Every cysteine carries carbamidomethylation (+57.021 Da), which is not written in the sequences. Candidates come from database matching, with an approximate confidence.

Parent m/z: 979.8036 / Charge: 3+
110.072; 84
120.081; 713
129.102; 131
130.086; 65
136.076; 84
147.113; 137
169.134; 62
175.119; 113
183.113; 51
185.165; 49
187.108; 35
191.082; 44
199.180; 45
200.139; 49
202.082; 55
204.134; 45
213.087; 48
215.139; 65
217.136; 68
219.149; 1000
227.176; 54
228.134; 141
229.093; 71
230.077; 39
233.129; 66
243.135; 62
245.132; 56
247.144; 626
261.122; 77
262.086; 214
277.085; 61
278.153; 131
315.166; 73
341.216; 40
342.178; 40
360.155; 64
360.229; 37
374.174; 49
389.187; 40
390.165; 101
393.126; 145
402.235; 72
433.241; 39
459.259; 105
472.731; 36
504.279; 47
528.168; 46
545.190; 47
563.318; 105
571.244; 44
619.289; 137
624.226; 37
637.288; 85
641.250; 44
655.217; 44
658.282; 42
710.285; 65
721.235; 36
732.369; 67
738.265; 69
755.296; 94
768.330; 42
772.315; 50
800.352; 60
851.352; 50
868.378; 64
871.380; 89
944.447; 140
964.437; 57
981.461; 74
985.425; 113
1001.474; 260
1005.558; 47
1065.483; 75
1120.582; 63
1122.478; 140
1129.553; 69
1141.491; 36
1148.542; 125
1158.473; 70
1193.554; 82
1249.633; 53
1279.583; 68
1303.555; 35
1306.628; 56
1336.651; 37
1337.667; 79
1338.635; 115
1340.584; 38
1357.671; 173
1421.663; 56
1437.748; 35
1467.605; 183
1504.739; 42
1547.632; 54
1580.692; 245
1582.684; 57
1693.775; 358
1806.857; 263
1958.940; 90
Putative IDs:
* FVINSDNNNIIILETDHNAYTEEMK 0.99
Calculated monoisotopic mass: 2936.3862 Da | Error: +0.9 ppm | Backbone bonds with an ion: 12 of 24 | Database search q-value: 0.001 | Source protein: Splicing factor 3B subunit 3 (LOC118272436, A0A2H1W0W3) | Location: 780-804 | Protein's organism: Spodoptera frugiperda | Measured neutral mass: 2936.389 Da | Order taken from the database: F1-V2, N4-I10, E14-H17, T21-E23
Peak identities: 219.149 -> a2, 120.081 -> imm. F, 247.144 -> b2, 1693.775 -> y14, 1806.857 -> y15, 1580.692 -> y13, 1467.605 -> y12, 228.134 -> int IN, 147.113 -> y1, 129.102 -> y1-18, 278.153 -> y2, 985.425 -> y8, 390.165 -> y3-17, 871.380 -> y7, 637.288 -> y5, 110.072 -> imm. H, 136.076 -> imm. Y, 315.166 -> int INS, 229.093 -> int NN, 215.139 -> int LE-28, 130.086 -> y1-17, 243.135 -> int LE, 800.352 -> y6, 202.082 -> int NS, 227.176 -> int II, 200.139 -> int IN-28, 199.180 -> int II-28, 342.178 -> int NNI, 389.187 -> y3-18, 341.216 -> int NII, 230.077 -> int DN, 360.229 -> b3

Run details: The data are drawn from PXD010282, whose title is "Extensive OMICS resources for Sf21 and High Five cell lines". Species in the dataset: Spodoptera frugiperda and Trichoplusia ni. Experimental condition: strain: Sf21; material: cells; extract: tryptic peptides, high pH reversed-phase prefractionated; method: MaxQuant Andromeda peak list, HCD FTMS. The digest was prepared with trypsin. Multiply charged fragments may be listed at their singly charged m/z, since the data were charge-deconvoluted.